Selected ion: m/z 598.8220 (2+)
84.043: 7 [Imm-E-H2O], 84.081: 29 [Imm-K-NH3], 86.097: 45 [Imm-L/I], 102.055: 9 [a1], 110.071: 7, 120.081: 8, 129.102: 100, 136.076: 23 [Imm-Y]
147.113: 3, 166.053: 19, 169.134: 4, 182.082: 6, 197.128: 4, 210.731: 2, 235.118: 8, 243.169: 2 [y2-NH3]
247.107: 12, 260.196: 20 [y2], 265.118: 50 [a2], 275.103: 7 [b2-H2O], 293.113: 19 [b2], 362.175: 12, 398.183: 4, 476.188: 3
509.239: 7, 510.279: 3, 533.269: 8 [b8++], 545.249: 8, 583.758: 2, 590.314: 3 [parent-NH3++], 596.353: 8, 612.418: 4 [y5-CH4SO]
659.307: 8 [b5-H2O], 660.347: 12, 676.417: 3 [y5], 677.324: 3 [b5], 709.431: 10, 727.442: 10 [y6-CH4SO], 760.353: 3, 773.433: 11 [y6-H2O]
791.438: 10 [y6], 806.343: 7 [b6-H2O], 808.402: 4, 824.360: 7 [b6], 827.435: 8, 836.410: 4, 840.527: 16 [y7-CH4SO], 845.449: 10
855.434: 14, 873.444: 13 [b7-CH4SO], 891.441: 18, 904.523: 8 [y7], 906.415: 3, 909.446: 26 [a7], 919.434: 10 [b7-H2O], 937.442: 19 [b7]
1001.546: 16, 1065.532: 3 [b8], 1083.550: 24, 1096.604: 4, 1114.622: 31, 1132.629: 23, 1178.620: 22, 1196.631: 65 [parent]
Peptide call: EYIDRM[+15.9949]IKI (strong); EYIDRM[+15.9949]LKI (very weak)
The sequence fits with Ile and with Leu.
Modified residues: oxidation on M6
Chemical formula: C53H89N13O16S
Calculated mass: 1195.6271 Da
Precursor mass error: +2.0 ppm
Matched intensity: 51%
Bonds covered: 7 of 8
Precursor neutral mass: 1195.629 Da
Likely co-fragmented peptide: KYPHYFPVM[+15.9949], charge 2, m/z 599.29; its peaks: y1 (166.05); y3 (362.18); y4 (509.24); b6 (836.41); y7 (906.42)

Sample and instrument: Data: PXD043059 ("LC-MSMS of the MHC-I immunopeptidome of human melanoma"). Sampled organism(s): Homo sapiens. Sample details: extract: MHC class I immunoprecipitated peptides. The analysis was done without digesting the sample with a protease. Data acquired on orbitrap.